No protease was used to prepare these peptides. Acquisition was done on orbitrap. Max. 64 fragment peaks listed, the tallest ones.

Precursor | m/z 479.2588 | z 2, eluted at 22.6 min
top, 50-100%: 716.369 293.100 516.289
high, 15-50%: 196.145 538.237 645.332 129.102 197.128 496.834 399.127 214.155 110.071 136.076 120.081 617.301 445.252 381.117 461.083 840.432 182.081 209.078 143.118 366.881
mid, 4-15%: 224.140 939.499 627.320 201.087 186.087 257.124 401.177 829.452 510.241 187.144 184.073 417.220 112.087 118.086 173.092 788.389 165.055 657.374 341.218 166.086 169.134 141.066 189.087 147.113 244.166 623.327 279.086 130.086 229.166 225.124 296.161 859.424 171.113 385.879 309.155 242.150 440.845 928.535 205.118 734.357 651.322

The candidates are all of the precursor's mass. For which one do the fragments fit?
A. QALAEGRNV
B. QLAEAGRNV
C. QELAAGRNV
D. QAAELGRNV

Selected: B, QLAEAGRNV. Matched b and y ions by option: 5 for A, 8 for B, 5 for C and 4 for D.

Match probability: 0.99
Peak annotations:
112.09 imm. R-NH3
118.09 y1
214.16 a2
224.14 b2-H2O
225.12 b2-NH3
242.15 b2
296.16 b3-NH3
445.25 y4
516.29 y5
627.32 y6-H2O
645.33 y6
716.37 y7
829.45 y8
840.43 b8